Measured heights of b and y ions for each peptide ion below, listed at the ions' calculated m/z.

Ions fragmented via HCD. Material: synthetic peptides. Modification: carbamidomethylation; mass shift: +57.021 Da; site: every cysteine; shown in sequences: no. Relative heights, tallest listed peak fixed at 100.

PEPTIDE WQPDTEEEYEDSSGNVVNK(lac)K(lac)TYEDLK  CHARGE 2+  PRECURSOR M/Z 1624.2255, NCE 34
[147.113,19] "y1" | [260.197,46] "y2" | [315.145,32] "b2" | [375.224,20] "y3"
[504.266,25] "y4" | [667.330,40] "y5" | [768.377,100] "y6" | [968.494,74] "y7"
[1168.610,23] "y8" | [1282.652,86] "y9" | [1381.721,52] "y10"

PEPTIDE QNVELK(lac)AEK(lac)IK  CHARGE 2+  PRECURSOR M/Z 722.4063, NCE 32
[147.113,100] "y1" | [243.109,83] "b2" | [260.197,20] "y2" | [342.177,35] "b3"
[430.758,9] "y6++" | [460.313,19] "y3" | [471.220,9] "b4" | [487.300,5] "y7++"
[551.821,3] "y8++" | [584.304,3] "b5" | [589.356,11] "y4" | [601.356,6] "y9++"
[660.393,72] "y5" | [784.420,4] "b6" | [855.457,6] "b7" | [860.509,51] "y6"
[973.593,62] "y7" | [984.500,8] "b8" | [1102.635,52] "y8" | [1184.616,2] "b9"
[1201.704,47] "y9" | [1315.747,5] "y10"

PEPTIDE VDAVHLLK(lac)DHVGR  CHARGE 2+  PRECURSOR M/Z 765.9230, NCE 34
[175.119,26] "y1" | [215.103,27] "b2" | [232.140,16] "y2" | [286.140,60] "b3"
[331.209,8] "y3" | [385.208,5] "b4" | [468.268,64] "y4" | [522.267,39] "b5"
[573.823,73] "y9++" | [583.295,22] "y5" | [623.357,11] "y10++" | [635.351,31] "b6"
[650.356,2] "b11++" | [658.875,22] "y11++" | [716.389,8] "y12++" | [783.411,42] "y6"
[896.495,97] "y7" | [948.551,4] "b8" | [1009.579,100] "y8" | [1063.578,12] "b9"
[1146.638,78] "y9" | [1200.637,5] "b10" | [1245.706,4] "y10" | [1316.743,3] "y11"
[1356.727,3] "b12"

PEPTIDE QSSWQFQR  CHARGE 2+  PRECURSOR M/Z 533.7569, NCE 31
[175.119,100] "y1" | [216.098,16] "b2" | [303.130,4] "b3" | [303.178,15] "y2"
[382.696,5] "y5++" | [426.212,6] "y6++" | [450.246,48] "y3" | [578.305,36] "y4"
[764.384,33] "y5" | [851.416,29] "y6" | [892.395,4] "b7" | [938.448,12] "y7"

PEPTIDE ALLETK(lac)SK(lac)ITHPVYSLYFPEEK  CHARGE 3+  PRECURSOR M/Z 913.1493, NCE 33
[147.113,15] "y1" | [185.128,70] "b2" | [276.155,25] "y2" | [298.213,17] "b3"
[405.198,3] "y3" | [427.255,4] "b4" | [502.251,100] "y4" | [649.319,26] "y5"
[686.345,8] "y11++" | [812.383,13] "y6" | [815.451,3] "b7" | [861.940,3] "y14++"
[925.467,9] "y7" | [961.999,5] "y15++" | [1005.515,25] "y16++" | [1012.499,6] "y8"
[1105.573,14] "y17++" | [1156.096,25] "y18++" | [1175.562,16] "y9" | [1220.618,14] "y19++"
[1274.630,4] "y10" | [1277.160,8] "y20++" | [1371.683,57] "y11" | [1508.742,17] "y12"
[1609.790,12] "y13" | [1722.874,4] "y14"

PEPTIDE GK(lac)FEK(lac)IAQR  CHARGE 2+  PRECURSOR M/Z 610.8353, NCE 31
[175.119,31] "y1" | [258.145,69] "b2" | [303.178,18] "y2" | [374.215,28] "y3"
[405.213,14] "b3" | [424.232,2] "b6++" | [482.267,15] "y7++" | [487.299,30] "y4"
[534.256,5] "b4" | [582.325,5] "y8++" | [687.415,41] "y5" | [734.372,8] "b5"
[816.457,29] "y6" | [963.526,100] "y7"

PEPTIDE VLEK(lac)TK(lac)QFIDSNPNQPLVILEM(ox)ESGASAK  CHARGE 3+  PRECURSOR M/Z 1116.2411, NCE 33
[147.113,27] "y1" | [213.160,23] "b2" | [218.150,11] "y2" | [305.182,19] "y3"
[342.202,6] "b3" | [376.219,10] "y4" | [433.241,15] "y5" | [486.274,7] "b7++"
[520.273,34] "y6" | [542.318,19] "b4" | [559.808,7] "b8++" | [643.366,15] "b5"
[649.315,16] "y7" | [730.887,13] "y14++" | [796.351,23] "y8" | [843.482,22] "b6"
[900.464,7] "y17++" | [925.393,33] "y9" | [971.541,28] "b7" | [1038.477,59] "y10"
[1118.609,33] "b8" | [1151.561,72] "y11" | [1231.693,15] "b9" | [1250.630,31] "y12"
[1346.720,9] "b10" | [1460.766,100] "y14" | [1547.795,7] "b12"

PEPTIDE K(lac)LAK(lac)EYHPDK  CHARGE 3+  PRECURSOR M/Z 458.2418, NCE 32
[147.113,45] "y1" | [248.629,1] "y4++" | [262.140,27] "y2" | [314.207,31] "b2"
[330.161,16] "y5++" | [357.705,67] "b5++" | [359.193,100] "y3" | [385.245,30] "b3"
[439.237,1] "b6++" | [494.740,38] "y7++" | [496.251,18] "y4" | [530.259,88] "y8++"
[585.361,4] "b4" | [586.801,29] "y9++" | [613.806,9] "b9++" | [659.315,20] "y5"
[714.403,26] "b5" | [788.357,49] "y6" | [877.467,2] "b6" | [988.473,13] "y7"
[1014.525,3] "b7" | [1059.510,7] "y8"

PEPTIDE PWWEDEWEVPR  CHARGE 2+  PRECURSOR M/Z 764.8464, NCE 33
[175.119,5] "y1" | [272.172,21] "y2" | [284.139,49] "b2" | [371.240,13] "y3"
[470.219,4] "b3" | [500.283,7] "y4" | [599.261,2] "b4" | [686.362,17] "y5"
[714.288,2] "b5" | [815.405,22] "y6" | [843.331,1] "b6" | [930.432,25] "y7"
[1029.410,1] "b7" | [1059.474,39] "y8" | [1158.453,1] "b8" | [1245.553,100] "y9"
[1431.633,18] "y10"

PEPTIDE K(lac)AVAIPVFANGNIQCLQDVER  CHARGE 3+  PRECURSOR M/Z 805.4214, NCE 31
[175.119,100] "y1" | [272.160,31] "b2" | [304.162,18] "y2" | [326.705,4] "b6++"
[376.239,3] "b7++" | [403.230,13] "y3" | [442.266,27] "b4" | [449.773,6] "b8++"
[485.292,6] "b9++" | [518.257,14] "y4" | [555.350,32] "b5" | [570.824,6] "b11++"
[580.790,5] "y9++" | [637.812,1] "y10++" | [646.315,19] "y5" | [652.403,7] "b6"
[684.388,4] "b13++" | [748.417,3] "b14++" | [751.471,14] "b7" | [759.400,7] "y6"
[881.931,12] "y15++" | [898.540,4] "b8" | [919.430,1] "y7" | [949.004,1] "b17++"
[1047.489,1] "y8" | [1056.051,5] "b19++" | [1107.570,1] "y20++" | [1120.573,29] "b20++"
[1140.641,2] "b11"

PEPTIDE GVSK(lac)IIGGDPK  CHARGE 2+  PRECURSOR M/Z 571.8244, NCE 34
[147.113,16] "y1" | [157.097,13] "b2" | [244.129,10] "b3" | [244.166,100] "y2"
[416.214,8] "y4" | [444.245,6] "b4" | [450.263,1] "y8++" | [473.235,28] "y5"
[557.329,5] "b5" | [586.320,39] "y6" | [699.404,35] "y7" | [899.520,5] "y8"
[986.552,18] "y9"

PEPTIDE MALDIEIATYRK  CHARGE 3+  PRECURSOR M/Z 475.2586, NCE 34
[147.113,36] "y1" | [203.085,31] "b2" | [316.169,8] "b3" | [376.227,7] "y6++"
[431.196,15] "b4" | [466.277,8] "y3" | [497.290,10] "y8++" | [554.803,11] "y9++"
[567.325,49] "y4" | [638.362,100] "y5" | [751.446,63] "y6" | [880.489,61] "y7"
[993.573,10] "y8" | [1108.600,28] "y9"